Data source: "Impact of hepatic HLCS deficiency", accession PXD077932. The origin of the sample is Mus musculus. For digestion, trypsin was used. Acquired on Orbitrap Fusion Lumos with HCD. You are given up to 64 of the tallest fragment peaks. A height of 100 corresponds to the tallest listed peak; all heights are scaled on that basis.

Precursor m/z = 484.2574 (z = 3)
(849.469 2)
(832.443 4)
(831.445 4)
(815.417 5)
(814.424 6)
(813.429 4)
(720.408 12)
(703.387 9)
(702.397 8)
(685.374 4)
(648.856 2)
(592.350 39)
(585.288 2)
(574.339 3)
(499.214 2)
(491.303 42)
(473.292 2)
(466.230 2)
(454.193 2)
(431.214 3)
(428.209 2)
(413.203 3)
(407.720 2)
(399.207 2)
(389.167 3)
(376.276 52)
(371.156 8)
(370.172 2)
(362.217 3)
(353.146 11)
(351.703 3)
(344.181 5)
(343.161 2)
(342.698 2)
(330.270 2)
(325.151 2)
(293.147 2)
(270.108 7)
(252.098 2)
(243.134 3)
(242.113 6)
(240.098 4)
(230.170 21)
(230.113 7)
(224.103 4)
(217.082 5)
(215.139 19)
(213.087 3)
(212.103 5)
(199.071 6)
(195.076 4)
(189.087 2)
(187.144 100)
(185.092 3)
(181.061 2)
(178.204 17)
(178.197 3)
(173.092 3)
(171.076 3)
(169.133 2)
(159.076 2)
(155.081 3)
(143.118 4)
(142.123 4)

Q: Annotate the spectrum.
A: 376.276 y1 +K[TMT6plex], 491.303 y2 +D, 592.350 y3 +T, 720.408 y4 +Q, 215.139 b2 +TI, 344.181 b3 +E, 431.214 b4 +S, 473.292 y2-H2O, 574.339 y3-H2O, 702.397 y4-H2O, 703.387 y4-NH3, 351.703 y4-H2O++, 831.445 y5-NH3, 413.203 b4-H2O, 585.288 b6-H2O, 187.144 a2, 155.081 internal AT-H2O, 159.076 internal SA, 173.092 internal AT, 189.087 internal ES-CO, 199.071 internal ES-H2O, 212.103 internal TQ-H2O, 217.082 internal ES, 230.113 internal TQ, 243.134 internal IE, 389.167 internal ESAT, 230.170 tag ion

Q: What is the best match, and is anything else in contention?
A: TIESATQQTDK[TMT6plex]
Chance of being right: 99%
Other candidates: -

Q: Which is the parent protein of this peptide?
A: Signal recognition particle subunit SRP72 (Srp72, F8VQC1), residues 100 to 110.

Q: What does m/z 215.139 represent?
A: Peak at m/z 215.139, assigned b2: the first 2 residues (TI), charge 1+.

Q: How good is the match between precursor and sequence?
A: Theory gives m/z 484.2577; the error is then -0.7 ppm.

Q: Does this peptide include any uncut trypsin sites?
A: No missed cleavages.